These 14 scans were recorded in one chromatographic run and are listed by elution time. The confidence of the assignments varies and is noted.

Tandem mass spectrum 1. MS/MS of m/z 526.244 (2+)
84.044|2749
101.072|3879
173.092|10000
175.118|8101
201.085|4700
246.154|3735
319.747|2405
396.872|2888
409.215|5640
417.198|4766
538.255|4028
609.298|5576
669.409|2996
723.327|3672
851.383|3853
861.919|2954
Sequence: AEQNAEYAR
ID confidence: 0.99
From protein: Translation initiation factor IF-2 (infB, Q04LW0)
Neutral mass: 1050.473 Da
Ions assigned:
84.044	imm(E-H2O)
173.092	a2
175.118	y1
201.085	b2
246.154	y2
409.215	y3
417.198	y7-H2O²⁺
538.255	y4
609.298	y5
723.327	y6
851.383	y7

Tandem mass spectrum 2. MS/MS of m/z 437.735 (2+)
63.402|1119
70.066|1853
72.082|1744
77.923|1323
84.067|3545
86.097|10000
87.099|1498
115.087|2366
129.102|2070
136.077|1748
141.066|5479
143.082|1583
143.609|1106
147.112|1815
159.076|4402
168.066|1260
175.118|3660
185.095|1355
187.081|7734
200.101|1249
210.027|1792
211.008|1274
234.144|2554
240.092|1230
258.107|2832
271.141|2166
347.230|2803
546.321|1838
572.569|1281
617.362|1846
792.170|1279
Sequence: ADAAAQLSK
ID confidence: 0.99
From protein: Efflux transporter, RND family protein, MFP subunit (SPD_0686, A0A0H2ZLT7)
Neutral mass: 873.455 Da
Ions assigned:
86.097	imm(L/I)
87.099	imm(L/I) 13C
129.102	y1-H2O
147.112	y1
159.076	a2
234.144	y2
258.107	b3
271.141	int. AAQ
347.230	y3
546.321	y5
617.362	y6

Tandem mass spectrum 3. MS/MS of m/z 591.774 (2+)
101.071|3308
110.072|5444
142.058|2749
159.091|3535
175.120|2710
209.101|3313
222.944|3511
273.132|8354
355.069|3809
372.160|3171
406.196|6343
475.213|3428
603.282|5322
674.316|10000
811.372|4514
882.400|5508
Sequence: NWAHAQNGER
ID confidence: 0.90
From protein: site-specific DNA-methyltransferase (adenine-specific) (hsdM, A0A0H2ZNQ8)
Neutral mass: 1181.533 Da
Ions assigned:
101.071	imm(Q)
110.072	imm(H)
159.091	imm(W)
175.120	y1
209.101	int. AH
273.132	a2
372.160	b3
406.196	y7²⁺
603.282	y5
674.316	y6
811.372	y7
882.400	y8

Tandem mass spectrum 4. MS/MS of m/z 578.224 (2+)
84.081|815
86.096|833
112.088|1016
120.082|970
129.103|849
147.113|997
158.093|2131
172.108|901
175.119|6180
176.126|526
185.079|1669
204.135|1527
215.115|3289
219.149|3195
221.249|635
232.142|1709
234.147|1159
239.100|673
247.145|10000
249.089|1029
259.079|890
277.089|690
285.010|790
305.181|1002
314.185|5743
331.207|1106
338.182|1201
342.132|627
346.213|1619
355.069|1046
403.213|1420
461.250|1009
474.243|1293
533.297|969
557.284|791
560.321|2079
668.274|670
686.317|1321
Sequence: M[+15.9949]EEEM[+15.9949]AGNGR
ID confidence: 0.90
From protein: Phosphoglucosamine mutase (glmM, Q04JI8)
Neutral mass: 1154.433 Da
Ions assigned:
112.088	imm(R-NH3)
158.093	y1-NH3
175.119	y1
215.115	y2-NH3
232.142	y2
249.089	a2
259.079	b2-H2O
277.089	b2
342.132	b3-CH4SO
474.243	y5
686.317	y7-CH4SO

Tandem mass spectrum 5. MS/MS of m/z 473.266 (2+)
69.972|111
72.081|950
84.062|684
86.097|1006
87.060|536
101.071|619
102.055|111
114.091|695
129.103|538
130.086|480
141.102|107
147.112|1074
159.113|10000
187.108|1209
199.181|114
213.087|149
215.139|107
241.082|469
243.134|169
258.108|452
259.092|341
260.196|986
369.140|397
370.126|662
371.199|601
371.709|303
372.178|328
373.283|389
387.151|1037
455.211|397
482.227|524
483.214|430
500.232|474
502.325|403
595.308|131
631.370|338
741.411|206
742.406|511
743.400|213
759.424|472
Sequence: SVQEEIIK
ID confidence: 0.99
From protein: Elongation factor G (fusA, Q04MH7)
Neutral mass: 944.517 Da
Ions assigned:
72.081	imm(V)
86.097	imm(L/I)
101.071	imm(Q)
102.055	imm(E)
129.103	y1-H2O
130.086	y1-NH3
147.112	y1
159.113	a2
187.108	b2
215.139	int. EI-CO
241.082	int. EE-H2O
243.134	int. EI
258.108	int. QE
259.092	int. EE
260.196	y2
369.140	int. QEE-H2O
371.709	y6-NH3²⁺
372.178	int. EEI
373.283	y3
387.151	int. QEE
500.232	int. QEEI
502.325	y4
631.370	y5
741.411	y6-H2O
742.406	y6-NH3
759.424	y6

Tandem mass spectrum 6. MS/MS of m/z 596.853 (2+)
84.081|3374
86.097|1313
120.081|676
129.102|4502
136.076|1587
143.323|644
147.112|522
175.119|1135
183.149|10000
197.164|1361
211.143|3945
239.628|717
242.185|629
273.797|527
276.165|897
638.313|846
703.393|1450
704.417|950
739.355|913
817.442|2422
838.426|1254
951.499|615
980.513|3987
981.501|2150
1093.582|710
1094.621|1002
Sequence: KLIVTSEGAFK
ID confidence: 0.90
From protein: Manganese ABC transporter substrate-binding lipoprotein PsaA (psaA, P0A4G2)
Neutral mass: 1191.691 Da
Ions assigned:
84.081	imm(K-NH3)
86.097	imm(L/I)
120.081	imm(F)
129.102	y1-H2O
147.112	y1
242.185	b2
638.313	y6
739.355	y7
838.426	y8
951.499	y9

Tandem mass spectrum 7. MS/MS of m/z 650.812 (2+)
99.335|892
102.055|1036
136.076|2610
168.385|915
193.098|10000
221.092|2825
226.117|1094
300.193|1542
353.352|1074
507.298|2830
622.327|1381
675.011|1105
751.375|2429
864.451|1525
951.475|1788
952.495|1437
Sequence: GYESLEDFRGK
ID confidence: 0.99
From protein: Probable dihydroorotate dehydrogenase A (fumarate) (pyrDA, Q9X9S0)
Neutral mass: 1299.609 Da
Ions assigned:
102.055	imm(E)
136.076	imm(Y)
193.098	a2
221.092	b2
507.298	y4
622.327	y5
751.375	y6
864.451	y7
951.475	y8

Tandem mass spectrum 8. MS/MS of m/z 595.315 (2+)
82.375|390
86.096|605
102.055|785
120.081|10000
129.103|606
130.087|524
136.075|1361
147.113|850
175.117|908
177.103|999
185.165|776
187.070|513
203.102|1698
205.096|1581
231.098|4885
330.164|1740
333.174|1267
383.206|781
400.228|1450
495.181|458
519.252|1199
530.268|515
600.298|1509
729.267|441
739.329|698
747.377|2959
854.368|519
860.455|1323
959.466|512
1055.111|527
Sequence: TEVIFAEPQR
ID confidence: 0.99
From protein: tRNA-specific 2-thiouridylase MnmA (mnmA, Q97T38)
Neutral mass: 1188.615 Da
Ions assigned:
86.096	imm(L/I)
102.055	imm(E)
120.081	imm(F)
175.117	y1
203.102	a2
231.098	b2
330.164	b3
383.206	y3-NH3
400.228	y3
600.298	y5
747.377	y6
860.455	y7

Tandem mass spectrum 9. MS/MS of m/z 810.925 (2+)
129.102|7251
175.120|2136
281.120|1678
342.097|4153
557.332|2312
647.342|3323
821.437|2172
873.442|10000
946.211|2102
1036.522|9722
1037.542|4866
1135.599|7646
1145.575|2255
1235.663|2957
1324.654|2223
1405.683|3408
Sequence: SKGNVVYPEMLVER
ID confidence: 0.85
From protein: Methionine--tRNA ligase (metG, P67580)
Neutral mass: 1619.835 Da
Ions assigned:
175.120	y1
647.342	y5
873.442	y7
1036.522	y8
1135.599	y9

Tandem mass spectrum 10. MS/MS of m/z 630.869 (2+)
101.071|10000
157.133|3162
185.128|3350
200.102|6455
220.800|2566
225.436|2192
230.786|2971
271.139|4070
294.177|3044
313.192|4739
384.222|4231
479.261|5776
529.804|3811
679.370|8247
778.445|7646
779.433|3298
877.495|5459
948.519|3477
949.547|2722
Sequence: LAQAVVSINAFK
ID confidence: 0.99
From protein: Chorismate synthase (aroC, Q04JX3)
Neutral mass: 1259.723 Da
Ions assigned:
101.071	imm(Q)
157.133	a2
185.128	b2
200.102	int. AQ
271.139	int. AQA
294.177	y2
313.192	b3
384.222	b4
479.261	y4
529.804	y10-H2O²⁺
679.370	y6
778.445	y7
949.547	b10-H2O

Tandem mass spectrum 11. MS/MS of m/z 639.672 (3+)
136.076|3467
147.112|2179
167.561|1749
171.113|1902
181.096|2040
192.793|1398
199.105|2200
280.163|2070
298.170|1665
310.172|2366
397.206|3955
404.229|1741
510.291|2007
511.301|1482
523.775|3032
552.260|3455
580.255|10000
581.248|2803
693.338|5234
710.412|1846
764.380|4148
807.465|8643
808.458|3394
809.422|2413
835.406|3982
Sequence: [-17.0265]-QLSMHIAAM[+15.9949]KPTVLSYK
ID confidence: 0.50
Lower-ranked matches: [-17.0265]-QISMHIAAM[+15.9949]KPTVLSYK - 0.50
The sequence fits with Ile and with Leu.
Neutral mass: 1915.994 Da
Ions assigned for the first candidate:
136.076	imm(Y)
147.112	y1
199.105	y3²⁺
310.172	y2
397.206	y3
404.229	y7²⁺
510.291	y4
552.260	a5
580.255	b5
693.338	b6
710.412	y6
764.380	b7
807.465	y7
835.406	b8

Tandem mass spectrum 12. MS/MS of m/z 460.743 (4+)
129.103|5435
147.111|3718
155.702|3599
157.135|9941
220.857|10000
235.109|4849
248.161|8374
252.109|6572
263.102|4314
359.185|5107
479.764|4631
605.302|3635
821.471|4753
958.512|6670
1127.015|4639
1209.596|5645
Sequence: AAIDFLNHHFANLQTK
ID confidence: 0.90
From protein: Glucose-6-phosphate isomerase (pgi, Q04IA2)
Neutral mass: 1838.943 Da
Ions assigned:
129.103	y1-H2O
147.111	y1
248.161	y2
479.764	y8²⁺
605.302	y10²⁺
958.512	y8
1209.596	y10

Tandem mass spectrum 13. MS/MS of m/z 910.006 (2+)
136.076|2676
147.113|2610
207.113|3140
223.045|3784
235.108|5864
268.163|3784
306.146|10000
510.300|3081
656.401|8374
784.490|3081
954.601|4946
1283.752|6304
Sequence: YAAMVSELGLKPAVLEK
ID confidence: 0.90
From protein: Aspartokinase (SPD_0377, A0A0H2ZN74)
Neutral mass: 1817.997 Da
Ions assigned:
136.076	imm(Y)
147.113	y1
207.113	a2
235.108	b2
306.146	b3
656.401	y6
784.490	y7
954.601	y9
1283.752	y12

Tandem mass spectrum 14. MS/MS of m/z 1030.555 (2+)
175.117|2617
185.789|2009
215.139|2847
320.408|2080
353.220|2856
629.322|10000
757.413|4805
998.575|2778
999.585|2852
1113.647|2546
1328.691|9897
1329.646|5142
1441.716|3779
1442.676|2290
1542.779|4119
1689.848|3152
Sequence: GVLTFTISQDQIKPELDR
ID confidence: 0.90
From protein: Trigger factor (tig, Q04M73)
Neutral mass: 2059.095 Da
Ions assigned:
175.117	y1
215.139	int. LT
353.220	b4-H2O
629.322	y5
757.413	y6
998.575	y8
999.585	y8 13C
1328.691	y11
1542.779	y13
1689.848	y14

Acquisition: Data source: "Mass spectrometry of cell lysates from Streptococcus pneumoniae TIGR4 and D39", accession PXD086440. Species listed for the study: Streptococcus pneumoniae TIGR4 and Streptococcus pneumoniae D39. Proteins were cut into peptides with trypsin. The instrument in this experiment was Q Exactive HF.